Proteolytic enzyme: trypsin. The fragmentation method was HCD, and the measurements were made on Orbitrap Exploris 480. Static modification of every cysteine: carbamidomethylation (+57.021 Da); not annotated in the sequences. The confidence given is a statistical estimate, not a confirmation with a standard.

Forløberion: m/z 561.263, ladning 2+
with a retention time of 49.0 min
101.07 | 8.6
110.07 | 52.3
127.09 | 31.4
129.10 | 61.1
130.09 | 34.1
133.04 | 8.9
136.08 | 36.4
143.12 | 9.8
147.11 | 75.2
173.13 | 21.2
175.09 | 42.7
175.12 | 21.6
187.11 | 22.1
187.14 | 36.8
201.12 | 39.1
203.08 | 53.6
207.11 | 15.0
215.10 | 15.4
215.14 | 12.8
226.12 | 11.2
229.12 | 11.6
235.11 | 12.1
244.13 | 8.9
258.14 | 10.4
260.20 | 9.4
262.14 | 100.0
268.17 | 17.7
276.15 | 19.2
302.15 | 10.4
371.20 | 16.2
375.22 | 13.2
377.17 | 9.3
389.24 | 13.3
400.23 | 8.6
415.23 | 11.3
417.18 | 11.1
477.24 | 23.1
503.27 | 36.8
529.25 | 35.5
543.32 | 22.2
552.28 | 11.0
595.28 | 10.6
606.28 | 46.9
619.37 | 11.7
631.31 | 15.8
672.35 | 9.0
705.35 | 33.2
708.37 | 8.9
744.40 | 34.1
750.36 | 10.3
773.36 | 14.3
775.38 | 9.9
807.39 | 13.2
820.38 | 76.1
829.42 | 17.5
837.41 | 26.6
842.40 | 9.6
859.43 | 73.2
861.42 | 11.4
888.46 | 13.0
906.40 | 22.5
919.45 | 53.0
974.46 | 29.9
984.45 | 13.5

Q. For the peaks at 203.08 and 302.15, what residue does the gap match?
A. The gap comes to 99.07. The residue that fits is valine (V), residue mass 99.07.

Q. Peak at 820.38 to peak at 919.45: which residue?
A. Subtraction gives 99.07, which matches the residue mass of valine (V) (99.07).

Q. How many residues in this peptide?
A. 11 residues in total.

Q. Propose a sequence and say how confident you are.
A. AMVDVESGSAR, probability 0.90

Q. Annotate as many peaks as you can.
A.
a2	175.09
y1	175.12
b2	203.08
b3	302.15
b4	417.18
y5	477.24
y6	606.28
y7	705.35
y8	820.38
y9	919.45
Looks chimeric with: DVRPYIDDK, charge 2, m/z 560.78; its peaks: y1 147.11, b2 215.10, y2 262.14, b3 371.20, y3 377.17, b6 744.40, y6 750.36, b7 859.43, b8 974.46